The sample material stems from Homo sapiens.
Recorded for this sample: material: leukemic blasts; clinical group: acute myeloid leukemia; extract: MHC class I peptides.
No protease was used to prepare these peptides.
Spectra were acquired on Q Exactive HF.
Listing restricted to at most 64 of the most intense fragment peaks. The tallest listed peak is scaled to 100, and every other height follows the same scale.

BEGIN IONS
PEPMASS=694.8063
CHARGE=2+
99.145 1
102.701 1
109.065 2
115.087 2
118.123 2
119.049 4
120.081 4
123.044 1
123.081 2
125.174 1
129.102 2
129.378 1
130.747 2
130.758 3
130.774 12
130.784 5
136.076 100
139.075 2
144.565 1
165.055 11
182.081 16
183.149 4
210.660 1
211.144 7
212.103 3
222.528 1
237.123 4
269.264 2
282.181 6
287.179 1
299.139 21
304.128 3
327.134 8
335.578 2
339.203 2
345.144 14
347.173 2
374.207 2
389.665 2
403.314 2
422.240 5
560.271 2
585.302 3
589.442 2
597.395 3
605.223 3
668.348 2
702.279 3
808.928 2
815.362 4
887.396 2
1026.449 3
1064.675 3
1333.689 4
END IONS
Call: YYYDPLAGTYY (prob. 99%)
Calculated mass: 1387.5972 Da
Mass error: +0.6 ppm
Matched intensity: 63%
Bonds covered: 6 of 10
Protein match: RNA-binding protein 6 (RBM6, P78332)
Organism: Homo sapiens
Order not shown by the fragments: Y3-D4, A7-T9
Peak annotations:
136.076	imm. Y
182.081	y1
183.149	int. PL-CO
211.144	int. PL
282.181	int. PLA
299.139	a2
327.134	b2
339.203	int. PLAG
345.144	y2
605.223	b4
702.279	b5
815.362	b6
1026.449	b9-H2O